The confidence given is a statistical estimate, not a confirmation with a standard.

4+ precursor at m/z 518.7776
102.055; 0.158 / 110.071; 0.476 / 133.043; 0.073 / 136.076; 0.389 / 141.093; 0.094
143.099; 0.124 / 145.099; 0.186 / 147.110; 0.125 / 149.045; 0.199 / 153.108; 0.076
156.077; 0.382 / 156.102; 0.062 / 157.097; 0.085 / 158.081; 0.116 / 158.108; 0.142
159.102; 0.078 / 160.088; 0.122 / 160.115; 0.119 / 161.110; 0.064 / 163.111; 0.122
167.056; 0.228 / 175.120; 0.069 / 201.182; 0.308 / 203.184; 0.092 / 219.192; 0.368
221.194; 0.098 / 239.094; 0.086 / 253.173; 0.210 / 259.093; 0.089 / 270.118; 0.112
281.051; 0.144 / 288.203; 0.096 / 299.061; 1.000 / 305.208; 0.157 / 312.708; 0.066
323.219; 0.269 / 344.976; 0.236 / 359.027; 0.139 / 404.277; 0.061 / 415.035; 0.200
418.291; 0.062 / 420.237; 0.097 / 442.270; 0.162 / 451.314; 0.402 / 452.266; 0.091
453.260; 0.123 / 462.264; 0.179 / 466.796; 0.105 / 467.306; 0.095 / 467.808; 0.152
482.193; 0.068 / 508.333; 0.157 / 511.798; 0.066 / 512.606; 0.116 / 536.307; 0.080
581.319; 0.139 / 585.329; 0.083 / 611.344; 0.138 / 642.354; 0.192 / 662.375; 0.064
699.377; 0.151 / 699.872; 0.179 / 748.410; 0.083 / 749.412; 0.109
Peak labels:
102.06: immonium E
110.07: immonium H
133.04: immonium C(cam)
136.08: immonium Y
442.27: b1
451.31: y1
462.26: b6-H2O^2+
511.80: b7-H2O^2+
585.33: b8^2+
611.34: y2
Best candidate: (itraq8)-HPITTSVEYEC(cam)K(itraq8), probability 40%
Observed mass: 2071.081 Da

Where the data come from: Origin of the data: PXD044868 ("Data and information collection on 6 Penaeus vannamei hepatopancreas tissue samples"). The sample is from Penaeus vannamei. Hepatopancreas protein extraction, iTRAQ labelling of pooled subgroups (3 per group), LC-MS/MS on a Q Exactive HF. Sample conditions: material: hepatopancreas; treatment: white spot syndrome virus infection; time: 12 h post infection. Cleavage enzyme: trypsin. MS/MS acquired on Q Exactive HF.